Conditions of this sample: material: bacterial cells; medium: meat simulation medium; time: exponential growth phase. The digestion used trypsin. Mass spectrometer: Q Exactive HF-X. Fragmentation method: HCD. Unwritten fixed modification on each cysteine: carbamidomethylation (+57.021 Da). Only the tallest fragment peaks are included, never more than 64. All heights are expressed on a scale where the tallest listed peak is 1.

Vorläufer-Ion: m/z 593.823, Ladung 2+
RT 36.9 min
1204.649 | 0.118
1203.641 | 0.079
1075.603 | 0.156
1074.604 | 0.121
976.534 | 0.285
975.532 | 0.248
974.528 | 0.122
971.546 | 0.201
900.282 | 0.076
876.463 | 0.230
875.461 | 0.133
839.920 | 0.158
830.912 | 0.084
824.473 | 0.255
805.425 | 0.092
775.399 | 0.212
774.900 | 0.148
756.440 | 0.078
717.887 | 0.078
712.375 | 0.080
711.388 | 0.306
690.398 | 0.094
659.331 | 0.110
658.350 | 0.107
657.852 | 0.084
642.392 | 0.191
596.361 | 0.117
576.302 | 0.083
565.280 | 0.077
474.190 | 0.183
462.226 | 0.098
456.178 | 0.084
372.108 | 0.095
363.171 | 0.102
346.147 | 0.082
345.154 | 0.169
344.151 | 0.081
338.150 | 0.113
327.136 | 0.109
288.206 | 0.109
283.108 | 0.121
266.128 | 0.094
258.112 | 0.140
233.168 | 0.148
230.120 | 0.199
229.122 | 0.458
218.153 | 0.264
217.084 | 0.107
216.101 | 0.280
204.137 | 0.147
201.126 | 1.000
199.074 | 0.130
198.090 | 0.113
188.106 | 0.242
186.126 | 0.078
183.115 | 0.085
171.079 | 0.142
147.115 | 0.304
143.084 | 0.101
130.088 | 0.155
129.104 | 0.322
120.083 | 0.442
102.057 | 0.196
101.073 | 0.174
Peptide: NTFIDAHQIK, 99%
Mods: none | Formula: C53H83N15O16 | Theoretical neutral mass: 1185.6142 Da | Backbone bonds with an ion: 5 of 9 | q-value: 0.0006 | Protein match: Ribonuclease J (rnjA, A0A1D2KE14) | Position in protein: 277-286 | Species: Brochothrix thermosphacta | Order taken from the database: N1-T2, A6-I9
Fragment annotation:
mz,ion
120.083,immonium F
129.104,y1-H2O
711.388,y6
147.115,y1
216.101,b2
824.473,y7
188.106,a2
971.546,y8
101.073,immonium Q
130.088,y1-NH3
199.074,b2-NH3
596.361,y5
198.090,b2-H2O
363.171,b3
346.147,b3-NH3